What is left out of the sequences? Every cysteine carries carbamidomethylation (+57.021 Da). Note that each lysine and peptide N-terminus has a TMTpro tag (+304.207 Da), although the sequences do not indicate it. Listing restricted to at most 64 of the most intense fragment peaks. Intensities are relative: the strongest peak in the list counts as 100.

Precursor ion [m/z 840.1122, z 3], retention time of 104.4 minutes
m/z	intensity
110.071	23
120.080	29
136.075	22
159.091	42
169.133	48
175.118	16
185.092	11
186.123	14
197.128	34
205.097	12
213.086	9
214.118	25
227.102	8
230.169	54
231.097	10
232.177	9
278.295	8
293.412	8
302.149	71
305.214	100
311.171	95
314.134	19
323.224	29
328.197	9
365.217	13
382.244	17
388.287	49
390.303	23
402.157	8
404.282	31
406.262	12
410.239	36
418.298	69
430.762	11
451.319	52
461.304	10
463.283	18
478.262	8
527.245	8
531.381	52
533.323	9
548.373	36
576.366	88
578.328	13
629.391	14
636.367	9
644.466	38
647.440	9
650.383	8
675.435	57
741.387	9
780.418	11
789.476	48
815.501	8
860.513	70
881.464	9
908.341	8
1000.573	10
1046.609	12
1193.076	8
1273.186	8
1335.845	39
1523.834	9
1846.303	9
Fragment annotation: 205.097 = y1, 302.149 = y2, 406.262 = b1, 463.283 = b2, 576.366 = b3, 675.435 = b4, 789.476 = b5, 860.513 = b6, 548.373 = a3, 647.440 = a4, 136.075 = Y immonium, 159.091 = W immonium, 305.214 = cleaved tag
Best match: TGIVNAWTASNYDSKPW - 99%
PTMs: only the fixed ones
Precursor error: -0.1 ppm
Backbone bonds with an ion: 8 of 16
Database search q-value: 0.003

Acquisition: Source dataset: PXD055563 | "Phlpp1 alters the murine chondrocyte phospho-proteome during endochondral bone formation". The sample analysed here came from Mus musculus. Sample conditions: material: chondrocytes; extract: total protein (unenriched); fraction: 03. Protease for the digest: trypsin. Instrument: Orbitrap Fusion Lumos.